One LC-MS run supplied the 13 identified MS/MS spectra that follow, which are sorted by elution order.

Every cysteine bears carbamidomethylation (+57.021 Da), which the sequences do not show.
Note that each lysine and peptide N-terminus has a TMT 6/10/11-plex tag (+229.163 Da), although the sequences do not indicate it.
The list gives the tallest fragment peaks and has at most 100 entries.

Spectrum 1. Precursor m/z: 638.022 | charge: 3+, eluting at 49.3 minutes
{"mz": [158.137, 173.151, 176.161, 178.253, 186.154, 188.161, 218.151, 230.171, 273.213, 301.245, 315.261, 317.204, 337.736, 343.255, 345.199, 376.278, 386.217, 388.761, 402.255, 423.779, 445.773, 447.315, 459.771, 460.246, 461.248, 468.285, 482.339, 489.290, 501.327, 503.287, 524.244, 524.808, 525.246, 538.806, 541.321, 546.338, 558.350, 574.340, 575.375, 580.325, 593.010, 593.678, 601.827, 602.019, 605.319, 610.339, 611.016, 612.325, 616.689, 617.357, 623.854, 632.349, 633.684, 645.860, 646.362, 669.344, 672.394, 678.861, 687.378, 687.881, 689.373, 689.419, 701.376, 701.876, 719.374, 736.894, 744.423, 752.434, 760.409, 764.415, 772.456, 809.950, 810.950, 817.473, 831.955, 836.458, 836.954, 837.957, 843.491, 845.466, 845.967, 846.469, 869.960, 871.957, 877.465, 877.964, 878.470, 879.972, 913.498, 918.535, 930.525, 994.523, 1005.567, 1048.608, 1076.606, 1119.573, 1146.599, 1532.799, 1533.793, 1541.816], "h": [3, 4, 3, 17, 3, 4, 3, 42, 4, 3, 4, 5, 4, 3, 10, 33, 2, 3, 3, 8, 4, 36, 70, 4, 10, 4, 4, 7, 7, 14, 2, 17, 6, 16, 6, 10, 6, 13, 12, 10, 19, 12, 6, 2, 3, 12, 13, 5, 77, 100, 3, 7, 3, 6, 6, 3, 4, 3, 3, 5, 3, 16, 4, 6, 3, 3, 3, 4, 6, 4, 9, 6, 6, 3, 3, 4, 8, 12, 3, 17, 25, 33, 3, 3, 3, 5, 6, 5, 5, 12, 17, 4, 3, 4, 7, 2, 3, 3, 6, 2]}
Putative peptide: DKTDSAM[Oxidation]NQAK
Confidence: confident
Explained peaks:
  616.689 prec-CH4SO+++
  459.771 b4++
  230.171 whole tag
  447.315 y2
  376.278 y1
  930.525 y7-CH4SO
  538.806 b6++
  689.419 y4
  503.287 b5++
  574.340 int. KTD
  575.375 y3
  918.535 b4
  345.199 b1
  772.456 y5-CH4SO
  1076.606 b6
  632.349 prec-NH3+++
  558.350 y3-NH3
  317.204 a1
  612.325 b7++
  672.394 y4-NH3
  1048.608 a6
  836.458 y5
  994.523 y7
  843.491 y6-CH4SO
  402.255 b3++
  1005.567 b5
  1146.599 y9-CH4SO
  669.344 b8++

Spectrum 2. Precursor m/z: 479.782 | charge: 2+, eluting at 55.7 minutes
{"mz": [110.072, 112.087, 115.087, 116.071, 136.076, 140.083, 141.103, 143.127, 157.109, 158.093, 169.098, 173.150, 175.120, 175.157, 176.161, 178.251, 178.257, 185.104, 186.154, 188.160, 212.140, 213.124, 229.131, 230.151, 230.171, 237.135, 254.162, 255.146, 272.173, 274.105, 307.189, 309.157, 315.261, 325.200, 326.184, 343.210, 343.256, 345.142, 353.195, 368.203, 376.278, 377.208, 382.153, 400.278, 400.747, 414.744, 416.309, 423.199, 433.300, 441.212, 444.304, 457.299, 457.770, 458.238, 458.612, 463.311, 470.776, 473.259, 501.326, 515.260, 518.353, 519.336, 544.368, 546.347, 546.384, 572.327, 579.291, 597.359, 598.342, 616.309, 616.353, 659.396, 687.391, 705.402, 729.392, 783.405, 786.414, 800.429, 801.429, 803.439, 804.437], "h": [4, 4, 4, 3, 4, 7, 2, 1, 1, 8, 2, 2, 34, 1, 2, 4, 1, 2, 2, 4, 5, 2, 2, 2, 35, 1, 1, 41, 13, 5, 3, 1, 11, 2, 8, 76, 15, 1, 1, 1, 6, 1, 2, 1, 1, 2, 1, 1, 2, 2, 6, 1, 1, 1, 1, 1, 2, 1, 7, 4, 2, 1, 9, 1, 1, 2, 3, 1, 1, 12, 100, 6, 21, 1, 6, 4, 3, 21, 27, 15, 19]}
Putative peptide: LTGDAPR
Confidence: confident
Explained peaks:
  616.353 b4
  343.210 y3
  255.146 y2-NH3
  230.171 whole tag
  175.120 y1
  687.391 b5
  343.256 b1
  272.173 y2
  616.309 y6
  315.261 a1
  158.093 y1-NH3
  326.184 y3-NH3
  501.326 b3
  659.396 a5
  444.304 b2
  274.105 int. TGD
  112.087 imm R-NH3
  515.260 y5
  325.200 y3-H2O
  141.103 int. AP-CO
  169.098 int. AP
  441.212 y4-NH3
  470.776 prec-H2O++
  345.142 int. TGDA
  416.309 a2
  254.162 y2-H2O
  598.342 b4-H2O
  157.109 y1-H2O
  458.238 y4

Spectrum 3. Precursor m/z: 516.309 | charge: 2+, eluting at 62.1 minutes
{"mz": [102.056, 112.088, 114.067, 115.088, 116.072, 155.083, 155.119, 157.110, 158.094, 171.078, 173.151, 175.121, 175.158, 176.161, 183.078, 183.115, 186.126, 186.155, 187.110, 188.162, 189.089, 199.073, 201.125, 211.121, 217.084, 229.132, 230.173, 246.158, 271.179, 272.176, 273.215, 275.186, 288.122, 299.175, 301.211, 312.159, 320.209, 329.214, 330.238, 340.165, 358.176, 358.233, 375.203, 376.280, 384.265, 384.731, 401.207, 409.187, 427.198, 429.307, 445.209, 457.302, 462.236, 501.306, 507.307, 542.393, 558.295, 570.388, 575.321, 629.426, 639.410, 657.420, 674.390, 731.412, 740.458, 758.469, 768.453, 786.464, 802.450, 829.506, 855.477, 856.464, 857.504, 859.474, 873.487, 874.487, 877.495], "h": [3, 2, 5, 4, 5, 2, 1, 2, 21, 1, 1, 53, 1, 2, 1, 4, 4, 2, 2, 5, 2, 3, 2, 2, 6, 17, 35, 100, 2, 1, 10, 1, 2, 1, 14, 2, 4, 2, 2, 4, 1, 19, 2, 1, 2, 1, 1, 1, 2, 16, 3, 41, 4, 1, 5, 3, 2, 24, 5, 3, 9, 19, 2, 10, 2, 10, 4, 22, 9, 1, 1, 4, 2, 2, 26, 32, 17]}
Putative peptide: AGVLSEAR
Confidence: confident
Explained peaks:
  246.158 y2
  175.121 y1
  457.302 b3
  230.173 whole tag
  570.388 b4
  786.464 b6
  158.094 y1-NH3
  358.233 b2
  657.420 b5
  229.132 y2-NH3
  429.307 a3
  301.211 b1
  758.469 a6
  731.412 y7
  273.215 a1
  639.410 b5-H2O
  217.084 int. SE
  507.307 prec-H2O++
  575.321 y5
  768.453 b6-H2O
  462.236 y4
  183.115 int. LS-H2O
  445.209 y4-NH3
  102.056 imm E
  629.426 a5
  542.393 a4
  199.073 int. SE-H2O
  857.504 b7
  189.089 int. SE-CO
  375.203 y3
  288.122 int. SEA
  157.110 y1-H2O
  558.295 y5-NH3
  201.125 int. LS
  674.390 y6
  112.088 imm R-NH3
  330.238 a2
  358.176 y3-NH3
  829.506 a7
  401.207 int. LSEA

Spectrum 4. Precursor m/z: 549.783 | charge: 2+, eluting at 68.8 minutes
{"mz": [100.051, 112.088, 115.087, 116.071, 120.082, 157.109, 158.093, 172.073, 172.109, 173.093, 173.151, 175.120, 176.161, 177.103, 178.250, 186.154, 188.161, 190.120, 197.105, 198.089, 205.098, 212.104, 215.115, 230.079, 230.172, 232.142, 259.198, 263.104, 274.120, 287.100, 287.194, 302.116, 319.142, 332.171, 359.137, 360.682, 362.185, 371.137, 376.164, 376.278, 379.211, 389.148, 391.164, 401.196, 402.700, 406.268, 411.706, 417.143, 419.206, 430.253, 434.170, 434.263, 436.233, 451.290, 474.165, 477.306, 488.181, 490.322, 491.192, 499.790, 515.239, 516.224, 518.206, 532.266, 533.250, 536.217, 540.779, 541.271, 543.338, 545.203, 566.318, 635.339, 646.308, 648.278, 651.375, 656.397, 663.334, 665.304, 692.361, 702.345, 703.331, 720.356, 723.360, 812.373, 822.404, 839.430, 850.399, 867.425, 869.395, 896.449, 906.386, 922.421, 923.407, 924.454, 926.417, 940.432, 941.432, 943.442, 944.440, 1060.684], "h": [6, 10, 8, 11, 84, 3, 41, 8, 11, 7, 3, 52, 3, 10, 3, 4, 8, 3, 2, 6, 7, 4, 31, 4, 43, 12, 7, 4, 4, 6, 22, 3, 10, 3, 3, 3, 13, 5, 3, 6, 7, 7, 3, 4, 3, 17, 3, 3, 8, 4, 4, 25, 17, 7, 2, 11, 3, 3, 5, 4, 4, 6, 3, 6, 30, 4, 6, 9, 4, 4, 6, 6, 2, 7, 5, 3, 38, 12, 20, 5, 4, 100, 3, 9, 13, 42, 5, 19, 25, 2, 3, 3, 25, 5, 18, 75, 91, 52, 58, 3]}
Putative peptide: GFDNGFGR
Confidence: confident
Explained peaks:
  720.356 b5
  120.082 imm F
  175.120 y1
  230.172 whole tag
  839.430 a6
  158.093 y1-NH3
  663.334 b4
  215.115 y2-NH3
  533.250 y5-NH3
  434.263 b2
  287.194 b1
  692.361 a5
  867.425 b6
  406.268 a2
  436.233 y4
  362.185 y3-NH3
  232.142 y2
  665.304 y6
  112.088 imm R-NH3
  177.103 int. GF-CO
  319.142 int. NGF
  812.373 y7
  541.271 prec-NH3++
  419.206 y4-NH3
  172.073 int. NG
  205.098 int. GF
  648.278 y6-NH3
  259.198 a1
  379.211 y3
  287.100 int. DNG
  635.339 a4
  540.779 prec-H2O++
  850.399 b6-NH3
  702.345 b5-H2O
  924.454 b7
  230.079 int. DN
  703.331 b5-NH3
  263.104 int. FD
  434.170 int. FDNG
  157.109 y1-H2O
  376.164 int. NGFG
  646.308 b4-NH3
  896.449 a7

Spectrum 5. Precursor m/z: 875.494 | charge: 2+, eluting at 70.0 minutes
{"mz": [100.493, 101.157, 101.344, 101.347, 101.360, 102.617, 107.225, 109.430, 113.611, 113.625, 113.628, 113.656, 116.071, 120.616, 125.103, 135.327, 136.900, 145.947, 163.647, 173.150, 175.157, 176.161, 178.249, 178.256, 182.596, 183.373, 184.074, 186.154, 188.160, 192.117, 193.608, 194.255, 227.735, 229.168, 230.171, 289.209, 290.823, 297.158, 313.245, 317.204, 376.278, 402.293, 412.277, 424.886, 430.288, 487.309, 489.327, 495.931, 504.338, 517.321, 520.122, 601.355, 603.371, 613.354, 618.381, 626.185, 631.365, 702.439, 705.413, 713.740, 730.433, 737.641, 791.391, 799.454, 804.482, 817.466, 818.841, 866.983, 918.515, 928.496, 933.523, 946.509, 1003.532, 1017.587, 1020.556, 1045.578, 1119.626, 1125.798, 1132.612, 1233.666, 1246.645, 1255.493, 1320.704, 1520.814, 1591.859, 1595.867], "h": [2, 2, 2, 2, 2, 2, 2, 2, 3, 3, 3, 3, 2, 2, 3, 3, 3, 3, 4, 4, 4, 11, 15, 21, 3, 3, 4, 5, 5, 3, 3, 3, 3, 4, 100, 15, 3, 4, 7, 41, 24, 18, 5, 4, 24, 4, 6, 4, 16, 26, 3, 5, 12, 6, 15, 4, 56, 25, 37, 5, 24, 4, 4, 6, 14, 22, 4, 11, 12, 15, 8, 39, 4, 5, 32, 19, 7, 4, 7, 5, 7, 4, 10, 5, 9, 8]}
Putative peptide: SLSNVSEVSNQK
Confidence: confident
Explained peaks:
  230.171 whole tag
  631.365 b4
  317.204 b1
  946.509 b7
  705.413 y4
  1020.556 y7
  517.321 b3
  702.439 a5
  730.433 b5
  376.278 y1
  430.288 b2
  817.466 b6
  1045.578 b8
  402.293 a2
  504.338 y2
  928.496 b7-H2O
  618.381 y3
  289.209 a1
  804.482 y5
  603.371 a4
  918.515 a7
  866.983 prec-NH3++
  1320.704 y10
  933.523 y6
  1246.645 b10
  1119.626 y8
  1132.612 b9
  489.327 a3
  799.454 b6-H2O
  613.354 b4-H2O
  412.277 b2-H2O
  1233.666 y9
  1017.587 a8
  601.355 y3-NH3
  1003.532 y7-NH3
  487.309 y2-NH3

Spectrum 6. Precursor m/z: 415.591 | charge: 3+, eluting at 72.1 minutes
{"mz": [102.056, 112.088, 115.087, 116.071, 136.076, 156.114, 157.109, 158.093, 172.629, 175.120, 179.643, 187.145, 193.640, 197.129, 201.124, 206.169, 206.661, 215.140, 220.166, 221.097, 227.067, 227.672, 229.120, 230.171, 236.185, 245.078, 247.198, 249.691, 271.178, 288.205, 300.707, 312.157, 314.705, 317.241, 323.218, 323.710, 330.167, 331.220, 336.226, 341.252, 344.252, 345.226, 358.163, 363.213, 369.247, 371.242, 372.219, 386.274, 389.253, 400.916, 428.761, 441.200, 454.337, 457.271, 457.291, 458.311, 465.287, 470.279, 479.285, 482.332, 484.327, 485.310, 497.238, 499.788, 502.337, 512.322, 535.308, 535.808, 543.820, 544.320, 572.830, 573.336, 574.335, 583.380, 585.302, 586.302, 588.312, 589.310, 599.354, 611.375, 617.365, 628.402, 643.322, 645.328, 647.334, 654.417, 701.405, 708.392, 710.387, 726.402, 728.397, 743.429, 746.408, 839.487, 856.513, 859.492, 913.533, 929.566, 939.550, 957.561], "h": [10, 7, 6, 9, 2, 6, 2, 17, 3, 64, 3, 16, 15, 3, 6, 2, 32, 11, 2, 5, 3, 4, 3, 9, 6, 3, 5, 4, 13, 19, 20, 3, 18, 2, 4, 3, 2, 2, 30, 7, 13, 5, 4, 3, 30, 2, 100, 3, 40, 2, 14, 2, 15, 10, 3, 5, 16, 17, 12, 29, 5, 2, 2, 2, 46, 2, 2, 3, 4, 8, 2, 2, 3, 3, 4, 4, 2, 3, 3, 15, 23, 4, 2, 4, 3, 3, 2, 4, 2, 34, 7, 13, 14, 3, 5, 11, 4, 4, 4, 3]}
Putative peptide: RIEDLTLR
Confidence: confident
Explained peaks:
  372.219 b4++
  175.120 y1
  502.337 y4
  389.253 y3
  726.402 b4-NH3
  482.332 b2-NH3
  617.365 y5
  288.205 y2
  314.705 b3++
  158.093 y1-NH3
  470.279 b6-H2O++
  187.145 int. LT-CO
  611.375 b3-NH3
  193.640 b1++
  746.408 y6
  428.761 b5++
  743.429 b4
  271.178 y2-NH3
  479.285 b6++
  215.140 int. LT
  859.492 y7
  102.056 imm E
  230.171 whole tag
  728.397 y6-H2O
  112.088 imm R-NH3
  201.124 int. DL-CO
  856.513 b5
  484.327 y4-H2O
  358.163 int. IED
  628.402 b3
  929.566 a6
  939.550 b6-H2O
  386.274 b1
  312.157 int. DLT-H2O
  839.487 b5-NH3
  957.561 b6
  599.354 y5-H2O
  363.213 b4-H2O++
  229.120 int. DL
  197.129 int. LT-H2O
  227.067 int. ED-H2O
  245.078 int. ED
  330.167 int. DLT
  485.310 y4-NH3
  157.109 y1-H2O
  371.242 y3-H2O

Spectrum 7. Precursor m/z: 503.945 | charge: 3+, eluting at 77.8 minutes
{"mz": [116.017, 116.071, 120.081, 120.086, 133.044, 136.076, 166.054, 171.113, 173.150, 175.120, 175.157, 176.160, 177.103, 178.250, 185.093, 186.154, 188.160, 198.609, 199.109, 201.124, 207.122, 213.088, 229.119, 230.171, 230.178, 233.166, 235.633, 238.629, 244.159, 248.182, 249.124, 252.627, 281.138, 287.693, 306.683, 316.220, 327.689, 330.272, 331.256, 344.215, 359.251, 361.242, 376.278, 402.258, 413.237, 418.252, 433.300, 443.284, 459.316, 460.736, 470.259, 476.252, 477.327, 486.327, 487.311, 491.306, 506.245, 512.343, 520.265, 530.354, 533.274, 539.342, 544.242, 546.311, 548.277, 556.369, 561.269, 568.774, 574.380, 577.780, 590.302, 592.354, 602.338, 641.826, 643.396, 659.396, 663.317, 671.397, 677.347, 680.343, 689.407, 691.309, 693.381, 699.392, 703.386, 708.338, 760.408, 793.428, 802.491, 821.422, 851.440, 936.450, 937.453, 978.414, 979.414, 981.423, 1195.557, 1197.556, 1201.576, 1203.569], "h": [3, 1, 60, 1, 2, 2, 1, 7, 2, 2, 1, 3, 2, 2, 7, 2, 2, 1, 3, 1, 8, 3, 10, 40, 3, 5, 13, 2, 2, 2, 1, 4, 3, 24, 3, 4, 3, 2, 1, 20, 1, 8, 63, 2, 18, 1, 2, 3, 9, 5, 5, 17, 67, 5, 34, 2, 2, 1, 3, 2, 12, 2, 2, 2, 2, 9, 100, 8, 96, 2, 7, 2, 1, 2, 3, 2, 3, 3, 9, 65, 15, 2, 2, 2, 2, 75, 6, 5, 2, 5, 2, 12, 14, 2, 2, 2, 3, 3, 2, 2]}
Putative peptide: NCGFIDPTK
Confidence: confident
Explained peaks:
  561.269 b3
  574.380 y3
  708.338 b4
  477.327 y2
  680.343 a4
  376.278 y1
  120.081 imm F
  230.171 whole tag
  287.693 y3++
  344.215 b1
  476.252 a2
  689.407 y4
  533.274 a3
  936.450 b6
  229.119 int. ID
  556.369 y3-H2O
  459.316 y2-H2O
  185.093 int. DP-CO
  171.113 int. PT-CO
  821.422 b5
  793.428 a5
  316.220 a1
  671.397 y4-H2O
  213.088 int. DP
  199.109 int. PT
  691.309 b4-NH3
  544.242 b3-NH3
  133.044 imm C(cam)
  802.491 y5
  201.124 int. ID-CO
  359.251 y1-NH3

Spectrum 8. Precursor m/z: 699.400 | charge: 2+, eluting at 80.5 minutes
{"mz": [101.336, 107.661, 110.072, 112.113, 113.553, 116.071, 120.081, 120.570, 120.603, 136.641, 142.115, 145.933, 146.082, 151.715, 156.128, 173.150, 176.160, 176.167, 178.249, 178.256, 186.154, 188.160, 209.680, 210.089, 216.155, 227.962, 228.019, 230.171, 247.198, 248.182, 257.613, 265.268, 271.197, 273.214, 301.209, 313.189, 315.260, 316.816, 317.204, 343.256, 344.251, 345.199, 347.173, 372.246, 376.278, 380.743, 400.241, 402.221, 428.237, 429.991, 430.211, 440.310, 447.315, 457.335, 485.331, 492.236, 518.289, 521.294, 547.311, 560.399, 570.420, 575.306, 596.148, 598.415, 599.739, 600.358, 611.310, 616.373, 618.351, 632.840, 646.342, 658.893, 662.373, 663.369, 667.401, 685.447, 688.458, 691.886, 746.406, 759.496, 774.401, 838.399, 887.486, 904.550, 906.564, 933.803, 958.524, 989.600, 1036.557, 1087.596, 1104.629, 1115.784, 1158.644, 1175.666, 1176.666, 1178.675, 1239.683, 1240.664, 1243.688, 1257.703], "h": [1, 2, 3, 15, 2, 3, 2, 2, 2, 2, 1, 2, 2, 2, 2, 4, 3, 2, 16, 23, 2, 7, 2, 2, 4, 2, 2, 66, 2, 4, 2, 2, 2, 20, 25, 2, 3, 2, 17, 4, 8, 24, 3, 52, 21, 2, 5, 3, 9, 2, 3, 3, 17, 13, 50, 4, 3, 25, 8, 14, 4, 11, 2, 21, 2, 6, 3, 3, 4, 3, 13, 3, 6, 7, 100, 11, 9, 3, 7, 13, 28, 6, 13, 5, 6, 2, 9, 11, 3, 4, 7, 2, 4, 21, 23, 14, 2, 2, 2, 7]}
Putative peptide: DM[Oxidation]FAQLAK
Confidence: fairly confident
Explained peaks:
  667.401 prec-CH4SO++
  230.171 whole tag
  774.401 b5-CH4SO
  345.199 b1
  376.278 y1
  317.204 a1
  447.315 y2
  560.399 y3
  887.486 b6-CH4SO
  759.496 y5
  646.342 b4-CH4SO
  575.306 b3-CH4SO
  989.600 y7-CH4SO
  958.524 b7-CH4SO
  688.458 y4
  428.237 b2-CH4SO
  906.564 y6
  838.399 b5
  492.236 b2
  611.310 a3
  120.081 imm F

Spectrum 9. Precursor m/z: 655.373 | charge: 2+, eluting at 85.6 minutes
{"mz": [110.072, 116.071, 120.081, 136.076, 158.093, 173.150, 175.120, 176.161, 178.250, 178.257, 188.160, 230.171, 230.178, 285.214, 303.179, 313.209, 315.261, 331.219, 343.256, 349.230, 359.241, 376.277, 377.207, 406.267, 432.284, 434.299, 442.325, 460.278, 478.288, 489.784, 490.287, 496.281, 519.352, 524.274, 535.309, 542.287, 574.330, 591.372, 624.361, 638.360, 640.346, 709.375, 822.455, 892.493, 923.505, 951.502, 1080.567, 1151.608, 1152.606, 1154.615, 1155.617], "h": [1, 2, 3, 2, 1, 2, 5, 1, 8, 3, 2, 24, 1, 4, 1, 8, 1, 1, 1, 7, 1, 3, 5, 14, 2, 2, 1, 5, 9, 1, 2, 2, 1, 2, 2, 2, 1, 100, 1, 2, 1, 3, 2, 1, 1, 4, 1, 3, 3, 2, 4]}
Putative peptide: STFSGLELAR
Confidence: fairly confident
Explained peaks:
  230.171 whole tag
  175.120 y1
  951.502 b7
  709.375 b5
  120.081 imm F
  822.455 b6
  359.241 y3
  923.505 a7
  892.493 y8
  158.093 y1-NH3

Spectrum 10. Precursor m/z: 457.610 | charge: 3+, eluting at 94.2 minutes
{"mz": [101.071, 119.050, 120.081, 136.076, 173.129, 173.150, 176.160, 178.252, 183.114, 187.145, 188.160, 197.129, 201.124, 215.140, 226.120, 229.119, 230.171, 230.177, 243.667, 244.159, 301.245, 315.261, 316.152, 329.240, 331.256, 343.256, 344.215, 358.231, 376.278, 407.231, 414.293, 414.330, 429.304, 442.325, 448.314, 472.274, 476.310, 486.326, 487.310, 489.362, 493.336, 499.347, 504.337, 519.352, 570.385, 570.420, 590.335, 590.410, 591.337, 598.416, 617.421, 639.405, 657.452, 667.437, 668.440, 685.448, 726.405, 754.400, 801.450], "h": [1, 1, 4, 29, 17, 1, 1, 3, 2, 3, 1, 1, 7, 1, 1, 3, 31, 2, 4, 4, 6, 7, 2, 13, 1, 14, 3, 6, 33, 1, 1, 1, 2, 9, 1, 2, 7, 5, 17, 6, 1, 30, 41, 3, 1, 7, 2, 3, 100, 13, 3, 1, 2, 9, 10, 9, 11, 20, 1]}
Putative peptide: VFDYIQK
Confidence: confident
Explained peaks:
  591.337 b3
  504.337 y2
  376.278 y1
  230.171 whole tag
  136.076 imm Y
  754.400 b4
  487.310 y2-NH3
  329.240 b1
  726.405 a4
  476.310 b2
  301.245 a1
  486.326 y2-H2O
  120.081 imm F
  244.159 y2-NH3++
  617.421 y3
  101.071 imm Q
  448.314 a2

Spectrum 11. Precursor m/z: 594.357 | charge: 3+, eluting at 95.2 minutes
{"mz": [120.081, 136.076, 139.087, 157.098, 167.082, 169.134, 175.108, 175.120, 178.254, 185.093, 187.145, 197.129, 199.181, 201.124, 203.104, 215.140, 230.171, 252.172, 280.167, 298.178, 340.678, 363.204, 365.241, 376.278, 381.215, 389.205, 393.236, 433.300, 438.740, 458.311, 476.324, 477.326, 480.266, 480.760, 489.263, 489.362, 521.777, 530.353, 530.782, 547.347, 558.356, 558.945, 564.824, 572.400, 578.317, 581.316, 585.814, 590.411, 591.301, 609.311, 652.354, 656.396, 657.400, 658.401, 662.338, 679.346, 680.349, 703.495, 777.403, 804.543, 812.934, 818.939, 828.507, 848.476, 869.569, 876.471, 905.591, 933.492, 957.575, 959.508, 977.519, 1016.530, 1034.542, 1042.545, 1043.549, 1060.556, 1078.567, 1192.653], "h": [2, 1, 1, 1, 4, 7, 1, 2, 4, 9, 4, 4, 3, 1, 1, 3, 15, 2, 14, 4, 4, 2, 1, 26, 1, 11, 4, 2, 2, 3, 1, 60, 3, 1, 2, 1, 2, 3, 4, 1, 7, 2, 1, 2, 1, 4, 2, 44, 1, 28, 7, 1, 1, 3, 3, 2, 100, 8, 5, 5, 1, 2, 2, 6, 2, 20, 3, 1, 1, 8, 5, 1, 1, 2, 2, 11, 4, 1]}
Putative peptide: YSEAPVTTLITK
Confidence: confident
Explained peaks:
  680.349 b4
  477.326 y2
  590.411 y3
  609.311 b3
  376.278 y1
  876.471 b6
  230.171 whole tag
  280.167 int. PVT-H2O
  1060.556 b8-H2O
  185.093 int. TT-H2O
  959.508 b7-H2O
  703.495 y4
  169.134 int. PV-CO
  652.354 a4
  848.476 a6
  777.403 b5
  804.543 y5
  977.519 b7
  298.178 int. PVT
  187.145 int. TL-CO
  393.236 b1
  581.316 a3
  1078.567 b8
  197.129 int. PV
  905.591 y6
  480.266 b2
  662.338 b4-H2O
  215.140 int. TL
  572.400 y3-H2O
  365.241 a1
  203.104 int. TT
  175.108 int. TT-CO
  136.076 imm Y
  201.124 int. VT
  591.301 b3-H2O

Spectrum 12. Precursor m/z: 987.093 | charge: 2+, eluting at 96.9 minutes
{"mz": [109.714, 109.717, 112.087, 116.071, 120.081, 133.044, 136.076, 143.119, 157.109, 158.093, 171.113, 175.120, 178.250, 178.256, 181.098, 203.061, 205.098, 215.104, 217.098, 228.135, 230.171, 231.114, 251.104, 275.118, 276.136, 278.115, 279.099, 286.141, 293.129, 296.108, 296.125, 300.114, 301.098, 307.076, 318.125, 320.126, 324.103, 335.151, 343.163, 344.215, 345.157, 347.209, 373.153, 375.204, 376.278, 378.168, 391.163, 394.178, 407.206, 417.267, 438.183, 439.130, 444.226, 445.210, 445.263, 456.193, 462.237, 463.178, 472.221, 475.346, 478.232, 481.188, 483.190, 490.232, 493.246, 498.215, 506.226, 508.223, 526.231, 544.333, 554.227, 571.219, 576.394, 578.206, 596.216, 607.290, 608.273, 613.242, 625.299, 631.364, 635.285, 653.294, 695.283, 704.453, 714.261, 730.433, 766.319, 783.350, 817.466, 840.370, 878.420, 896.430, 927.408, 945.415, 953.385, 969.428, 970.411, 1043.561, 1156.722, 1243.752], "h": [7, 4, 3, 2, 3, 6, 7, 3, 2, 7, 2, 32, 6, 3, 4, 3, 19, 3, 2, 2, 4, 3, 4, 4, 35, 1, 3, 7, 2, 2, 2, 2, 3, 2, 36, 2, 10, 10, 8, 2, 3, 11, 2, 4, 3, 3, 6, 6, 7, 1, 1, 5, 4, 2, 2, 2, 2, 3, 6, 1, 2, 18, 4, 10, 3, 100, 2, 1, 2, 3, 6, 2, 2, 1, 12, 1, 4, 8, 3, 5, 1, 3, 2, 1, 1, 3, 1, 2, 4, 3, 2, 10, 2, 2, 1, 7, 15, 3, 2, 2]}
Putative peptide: NTVSVSPEILQTVK
Confidence: fairly confident
Explained peaks:
  631.364 b4
  230.171 whole tag
  817.466 b6
  376.278 y1
  730.433 b5
  1043.561 b8
  544.333 b3
  344.215 b1
  445.263 b2
  576.394 y3
  1156.722 y8
  1243.752 y9
  475.346 y2
  417.267 a2
  704.453 y4

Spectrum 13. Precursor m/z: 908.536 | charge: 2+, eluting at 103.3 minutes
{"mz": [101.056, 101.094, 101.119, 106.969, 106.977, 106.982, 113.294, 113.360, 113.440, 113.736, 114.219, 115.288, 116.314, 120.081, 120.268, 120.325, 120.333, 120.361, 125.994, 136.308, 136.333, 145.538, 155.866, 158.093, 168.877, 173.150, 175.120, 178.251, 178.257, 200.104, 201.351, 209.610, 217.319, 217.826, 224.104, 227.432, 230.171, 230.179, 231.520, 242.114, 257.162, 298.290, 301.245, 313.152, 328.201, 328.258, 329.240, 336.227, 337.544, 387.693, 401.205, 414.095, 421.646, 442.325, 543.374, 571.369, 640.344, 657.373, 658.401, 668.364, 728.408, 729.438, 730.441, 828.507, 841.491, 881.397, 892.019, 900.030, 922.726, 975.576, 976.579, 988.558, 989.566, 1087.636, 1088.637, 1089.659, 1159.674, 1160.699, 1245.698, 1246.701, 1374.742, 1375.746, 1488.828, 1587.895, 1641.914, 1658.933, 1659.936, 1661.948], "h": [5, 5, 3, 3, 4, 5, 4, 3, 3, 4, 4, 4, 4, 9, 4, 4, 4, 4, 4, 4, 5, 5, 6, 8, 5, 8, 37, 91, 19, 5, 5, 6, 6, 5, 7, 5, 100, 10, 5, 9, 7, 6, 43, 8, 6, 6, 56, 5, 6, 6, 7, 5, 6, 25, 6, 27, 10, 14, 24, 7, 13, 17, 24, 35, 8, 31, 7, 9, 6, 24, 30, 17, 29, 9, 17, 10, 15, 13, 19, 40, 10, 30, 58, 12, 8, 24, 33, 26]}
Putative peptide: VLESAVFIAPSGAAVR
Confidence: confident
Explained peaks:
  230.171 whole tag
  329.240 b1
  301.245 a1
  175.120 y1
  828.507 b6
  571.369 b3
  442.325 b2
  658.401 b4
  975.576 b7
  1245.698 y13
  729.438 b5
  988.558 y10
  657.373 y7
  728.408 y8
  1374.742 y14
  640.344 y7-NH3
  242.114 int. PSG
  900.030 prec-NH3++
  120.081 imm F
  1087.636 y11
  313.152 int. APSG
  158.093 y1-NH3
  841.491 y9
  257.162 y2-NH3
  224.104 int. PSG-H2O
  401.205 int. LESA
  543.374 a3
  328.201 y3-NH3
  200.104 int. GAA

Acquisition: The sample under study is from Desulfitobacterium hafniense DCB-2. Sample details: strain: DCB-2; material: cells; extract: OFF-Gel peptide fraction; fraction: 06. The protein sample was treated with trypsin for digestion. Spectra were acquired by HCD fragmentation; the instrument was Orbitrap Fusion Lumos.